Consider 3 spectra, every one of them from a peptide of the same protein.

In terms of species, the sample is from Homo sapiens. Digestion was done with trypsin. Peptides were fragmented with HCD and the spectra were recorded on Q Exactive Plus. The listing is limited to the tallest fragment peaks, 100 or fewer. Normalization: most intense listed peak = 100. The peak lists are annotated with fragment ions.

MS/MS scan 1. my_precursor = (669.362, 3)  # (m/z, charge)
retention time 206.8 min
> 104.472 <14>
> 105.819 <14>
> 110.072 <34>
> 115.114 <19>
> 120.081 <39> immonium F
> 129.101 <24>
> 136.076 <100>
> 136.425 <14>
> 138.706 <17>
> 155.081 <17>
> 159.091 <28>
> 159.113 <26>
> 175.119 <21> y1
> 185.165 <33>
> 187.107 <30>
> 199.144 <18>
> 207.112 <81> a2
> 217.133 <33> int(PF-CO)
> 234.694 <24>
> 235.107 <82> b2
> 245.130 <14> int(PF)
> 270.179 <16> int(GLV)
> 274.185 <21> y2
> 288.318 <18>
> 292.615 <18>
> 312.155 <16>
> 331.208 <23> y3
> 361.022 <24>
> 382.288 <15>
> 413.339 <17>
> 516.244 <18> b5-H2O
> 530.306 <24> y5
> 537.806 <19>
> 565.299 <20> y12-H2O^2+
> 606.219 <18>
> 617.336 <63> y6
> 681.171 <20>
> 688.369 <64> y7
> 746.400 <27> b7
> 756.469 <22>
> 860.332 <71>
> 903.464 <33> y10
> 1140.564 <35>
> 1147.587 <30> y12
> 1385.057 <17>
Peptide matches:
1. SFLEGLVLPFSGAASAQGVR (99%)

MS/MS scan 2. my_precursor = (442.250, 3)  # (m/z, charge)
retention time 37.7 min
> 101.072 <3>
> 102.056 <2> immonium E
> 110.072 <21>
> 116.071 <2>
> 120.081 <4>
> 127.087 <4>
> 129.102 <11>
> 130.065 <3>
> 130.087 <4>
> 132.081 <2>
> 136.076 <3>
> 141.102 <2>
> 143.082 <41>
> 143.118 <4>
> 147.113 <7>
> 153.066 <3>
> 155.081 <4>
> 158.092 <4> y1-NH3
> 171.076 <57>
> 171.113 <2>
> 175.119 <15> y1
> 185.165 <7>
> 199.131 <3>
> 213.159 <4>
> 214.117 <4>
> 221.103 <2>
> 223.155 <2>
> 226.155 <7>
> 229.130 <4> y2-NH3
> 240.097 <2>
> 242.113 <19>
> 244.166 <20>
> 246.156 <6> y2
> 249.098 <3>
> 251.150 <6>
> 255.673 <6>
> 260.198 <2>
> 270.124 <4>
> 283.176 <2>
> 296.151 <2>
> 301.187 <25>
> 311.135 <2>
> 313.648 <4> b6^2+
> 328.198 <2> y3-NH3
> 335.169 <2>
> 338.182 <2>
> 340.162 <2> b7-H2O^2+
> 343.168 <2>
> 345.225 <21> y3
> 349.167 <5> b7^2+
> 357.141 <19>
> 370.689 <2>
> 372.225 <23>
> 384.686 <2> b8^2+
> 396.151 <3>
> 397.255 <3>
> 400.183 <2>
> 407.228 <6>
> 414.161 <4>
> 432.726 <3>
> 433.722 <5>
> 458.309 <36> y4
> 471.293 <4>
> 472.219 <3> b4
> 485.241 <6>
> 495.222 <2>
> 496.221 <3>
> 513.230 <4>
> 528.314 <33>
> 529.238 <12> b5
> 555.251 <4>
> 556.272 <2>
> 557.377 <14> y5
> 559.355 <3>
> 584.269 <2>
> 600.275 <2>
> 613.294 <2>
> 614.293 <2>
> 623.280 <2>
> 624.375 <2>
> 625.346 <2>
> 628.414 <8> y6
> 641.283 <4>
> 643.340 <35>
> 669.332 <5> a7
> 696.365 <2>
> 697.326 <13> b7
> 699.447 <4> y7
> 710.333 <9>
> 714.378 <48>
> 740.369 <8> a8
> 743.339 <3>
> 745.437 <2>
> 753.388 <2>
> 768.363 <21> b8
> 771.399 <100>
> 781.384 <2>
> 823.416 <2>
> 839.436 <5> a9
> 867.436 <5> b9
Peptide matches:
1. GREEGPAAVIVAR (99%)

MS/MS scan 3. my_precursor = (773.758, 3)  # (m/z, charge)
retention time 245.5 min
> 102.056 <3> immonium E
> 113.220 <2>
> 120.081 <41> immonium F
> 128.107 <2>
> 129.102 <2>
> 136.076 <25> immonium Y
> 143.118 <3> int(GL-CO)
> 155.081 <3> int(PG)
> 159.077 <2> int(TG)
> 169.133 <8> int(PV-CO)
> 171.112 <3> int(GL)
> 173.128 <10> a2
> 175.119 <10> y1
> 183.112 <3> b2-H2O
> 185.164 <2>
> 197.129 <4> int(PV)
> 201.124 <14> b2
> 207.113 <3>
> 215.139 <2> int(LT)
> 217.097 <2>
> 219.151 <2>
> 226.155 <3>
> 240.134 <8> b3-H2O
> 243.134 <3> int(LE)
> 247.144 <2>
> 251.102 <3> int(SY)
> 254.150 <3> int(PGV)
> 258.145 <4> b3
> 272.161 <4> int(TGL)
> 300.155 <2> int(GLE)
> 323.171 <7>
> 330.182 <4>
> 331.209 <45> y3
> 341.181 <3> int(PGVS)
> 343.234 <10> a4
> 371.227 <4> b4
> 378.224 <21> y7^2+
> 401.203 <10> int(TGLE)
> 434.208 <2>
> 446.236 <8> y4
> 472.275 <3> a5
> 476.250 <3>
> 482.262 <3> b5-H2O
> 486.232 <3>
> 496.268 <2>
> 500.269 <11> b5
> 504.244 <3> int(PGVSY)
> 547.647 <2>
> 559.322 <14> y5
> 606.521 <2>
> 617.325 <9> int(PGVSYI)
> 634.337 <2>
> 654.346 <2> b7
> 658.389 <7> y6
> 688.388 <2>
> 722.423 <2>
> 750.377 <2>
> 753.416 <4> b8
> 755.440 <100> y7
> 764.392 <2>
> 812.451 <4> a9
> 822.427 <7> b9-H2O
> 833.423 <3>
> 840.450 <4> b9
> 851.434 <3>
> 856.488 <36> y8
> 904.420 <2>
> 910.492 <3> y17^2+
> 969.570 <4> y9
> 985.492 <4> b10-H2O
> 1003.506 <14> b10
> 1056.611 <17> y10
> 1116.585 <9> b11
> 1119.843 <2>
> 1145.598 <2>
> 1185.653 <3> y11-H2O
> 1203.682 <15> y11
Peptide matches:
1. VTGLEPGVSYIFSLTPVLDGVR (99%)

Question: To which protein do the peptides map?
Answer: Collagen alpha-1(VII) chain (COL7A1, Q02388).